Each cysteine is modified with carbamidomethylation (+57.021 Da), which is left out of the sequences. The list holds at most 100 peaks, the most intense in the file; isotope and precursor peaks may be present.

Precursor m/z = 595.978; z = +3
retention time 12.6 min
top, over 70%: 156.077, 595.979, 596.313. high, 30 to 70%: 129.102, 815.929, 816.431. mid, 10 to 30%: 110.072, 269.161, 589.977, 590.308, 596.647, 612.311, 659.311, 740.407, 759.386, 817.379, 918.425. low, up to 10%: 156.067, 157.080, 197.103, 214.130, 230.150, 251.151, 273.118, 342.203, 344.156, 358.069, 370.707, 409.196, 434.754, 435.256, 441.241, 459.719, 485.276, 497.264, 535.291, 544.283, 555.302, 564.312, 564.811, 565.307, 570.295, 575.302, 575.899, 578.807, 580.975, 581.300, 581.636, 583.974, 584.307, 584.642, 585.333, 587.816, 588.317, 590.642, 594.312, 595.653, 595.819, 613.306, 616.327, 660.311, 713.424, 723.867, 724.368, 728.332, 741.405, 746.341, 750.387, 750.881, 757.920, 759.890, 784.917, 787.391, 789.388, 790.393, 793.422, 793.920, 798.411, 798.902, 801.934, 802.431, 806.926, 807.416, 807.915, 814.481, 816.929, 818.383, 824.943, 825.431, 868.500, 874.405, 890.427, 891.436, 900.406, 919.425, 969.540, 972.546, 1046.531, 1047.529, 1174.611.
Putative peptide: GRGSSVDSATKKGNTALH
Confidence in the match: firm
Calculated monoisotopic mass: 1784.9129 Da
Share of listed intensity explained: 86%
Bonds covered: 13 of 17
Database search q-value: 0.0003
From protein: Ankyrin-2 (ANK2, Q01484)
Species: Homo sapiens
Observed mass: 1784.912 Da
Order not fixed by the main ion series: G1-R2, G3-V6
Ion assignments:
110.072: imm H
156.077: y1
157.080: y1 isotope
197.103: b2-NH3
214.130: b2
230.150: TK internal
251.151: y2-H2O
269.161: y2
273.118: GNT internal
344.156: GNTA internal
370.707: y7²⁺
409.196: b9²⁺
434.754: y8²⁺
435.256: y8²⁺ isotope
441.241: y4
459.719: b10²⁺
485.276: y9²⁺
544.283: b6
555.302: y11-H2O²⁺
564.312: y11²⁺
564.811: y11²⁺ isotope
565.307: y11²⁺ 2nd isotope
578.807: b12-H2O²⁺
587.816: b12²⁺
588.317: b12²⁺ isotope
589.977: precursor-H2O³⁺
590.308: precursor-NH3³⁺
590.642: precursor-NH3³⁺ isotope
595.979: precursor³⁺
596.313: precursor³⁺ isotope
596.647: precursor³⁺ 2nd isotope
612.311: y6
613.306: y12-NH3²⁺
616.327: b13²⁺
659.311: b7
660.311: b7 isotope
723.867: b15²⁺
724.368: b15²⁺ isotope
728.332: b8-H2O
740.407: y7
741.405: y7 isotope
746.341: b8
750.387: b16-H2O²⁺
750.881: b16-NH3²⁺
759.386: b16²⁺
759.890: b16²⁺ isotope
789.388: a9
790.393: a9 isotope
806.926: b17-H2O²⁺
807.416: b17-NH3²⁺
807.915: b17-NH3²⁺ isotope
815.929: b17²⁺
816.431: b17²⁺ isotope
816.929: b17²⁺ 2nd isotope
817.379: b9
818.383: b9 isotope
868.500: y8
890.427: a10
891.436: a10 isotope
900.406: b10-H2O
918.425: b10
919.425: b10 isotope
969.540: y9
1046.531: b11
1047.529: b11 isotope
1174.611: b12

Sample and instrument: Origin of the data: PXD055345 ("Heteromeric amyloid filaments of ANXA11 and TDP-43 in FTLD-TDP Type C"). The analysed material came from Homo sapiens. The proteins underwent chymotrypsin digestion. Instrument: Q Exactive Plus; fragmentation: HCD.